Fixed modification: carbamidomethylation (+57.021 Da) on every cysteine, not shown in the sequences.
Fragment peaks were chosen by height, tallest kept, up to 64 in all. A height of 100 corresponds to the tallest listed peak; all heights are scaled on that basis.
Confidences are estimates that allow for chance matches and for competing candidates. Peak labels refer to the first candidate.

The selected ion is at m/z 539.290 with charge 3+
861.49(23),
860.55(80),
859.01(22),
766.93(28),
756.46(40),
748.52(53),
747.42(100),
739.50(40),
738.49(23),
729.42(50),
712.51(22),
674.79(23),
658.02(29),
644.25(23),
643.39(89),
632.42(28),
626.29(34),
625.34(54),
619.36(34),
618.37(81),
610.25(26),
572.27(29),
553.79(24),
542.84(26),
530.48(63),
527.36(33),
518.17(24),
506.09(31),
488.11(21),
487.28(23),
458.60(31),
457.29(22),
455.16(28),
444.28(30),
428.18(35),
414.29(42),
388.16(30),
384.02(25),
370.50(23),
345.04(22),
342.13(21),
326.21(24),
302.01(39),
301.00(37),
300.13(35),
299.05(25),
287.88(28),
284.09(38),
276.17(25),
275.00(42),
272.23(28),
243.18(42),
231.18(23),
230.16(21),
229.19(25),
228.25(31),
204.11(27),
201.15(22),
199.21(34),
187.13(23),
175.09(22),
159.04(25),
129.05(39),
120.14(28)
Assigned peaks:
- y2, 204.11
- y4, 388.16
- y6, 618.37
- y7, 747.42
- y8, 860.55
- y9(2+), 487.28
- b3, 345.04
- b4, 444.28
- b5, 572.27
- b6, 643.39
- b7, 756.46
- y2-NH3, 187.13
- b6-H2O, 625.34
- y6 13C, 619.36
- b6 13C, 644.25
- y7 13C, 748.52
- y8 13C, 861.49
Leading candidate: TQDVQALIETELAGK
Est. probability: 0.99
Lower-ranked matches: none
Modifications: none
Theoretical neutral mass: 1614.8465 Da
Matched intensity: 35%
Bonds covered: 9 of 14
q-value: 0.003
Observed mass: 1614.848 Da
Residues the ladder does not order: T1-D3, T10-E11, L12-A13, G14-K15

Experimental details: Source organism: Methylorubrum extorquens PA1. Conditions of this sample: strain: PA1; material: bacterial cells. Cleaved with trypsin. Mass spectrometer: Orbitrap Fusion. Fragmentation method: HCD. The fragment scans are low resolution (about ±0.5 m/z).